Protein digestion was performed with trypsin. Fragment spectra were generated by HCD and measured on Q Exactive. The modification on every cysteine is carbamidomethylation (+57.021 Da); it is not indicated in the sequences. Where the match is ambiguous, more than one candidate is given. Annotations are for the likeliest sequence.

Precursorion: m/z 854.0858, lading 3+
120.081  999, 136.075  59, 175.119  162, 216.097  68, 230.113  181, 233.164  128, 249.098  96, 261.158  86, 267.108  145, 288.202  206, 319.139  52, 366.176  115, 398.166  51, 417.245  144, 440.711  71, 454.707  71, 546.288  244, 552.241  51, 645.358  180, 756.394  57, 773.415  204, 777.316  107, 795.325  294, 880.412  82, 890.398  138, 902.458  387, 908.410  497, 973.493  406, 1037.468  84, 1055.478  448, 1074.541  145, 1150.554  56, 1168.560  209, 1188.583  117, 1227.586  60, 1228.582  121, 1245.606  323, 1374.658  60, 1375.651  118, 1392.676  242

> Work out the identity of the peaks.
175.119 y1; 288.202 y2; 417.245 y3; 546.288 y4; 645.358 y5; 773.415 y6; 902.458 y7; 973.493 y8; 1074.541 y9; 1188.583 y10; 1245.606 y11; 1392.676 y12; 267.108 b2; 366.176 b3; 552.241 b5; 795.325 b7; 398.166 b7++; 908.410 b8; 454.707 b8++; 1055.478 b9; 1168.560 b10; 756.394 y6-NH3; 1227.586 y11-H2O; 1228.582 y11-NH3; 1374.658 y12-H2O; 1375.651 y12-NH3; 249.098 b2-H2O; 777.316 b7-H2O; 890.398 b8-H2O; 1037.468 b9-H2O; 1150.554 b10-H2O; 880.412 a8; 216.097 NT internal; 233.164 IF-CO internal; 261.158 IF internal; 319.139 FGN internal; 120.081 Imm-F

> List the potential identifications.
1. EHVGEENIFIFGNTAEQVEELR (0.99)

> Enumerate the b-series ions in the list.
b2, b3, b5, b7, b8, b9 and b10.

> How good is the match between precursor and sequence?
Calc. m/z 854.0820, error +4.5 ppm.

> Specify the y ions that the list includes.
y1, y2, y3, y4, y5, y6, y7, y8, y9, y10, y11 and y12.

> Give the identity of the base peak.
m/z 120.081 is Imm-F: the immonium ion of phenylalanine.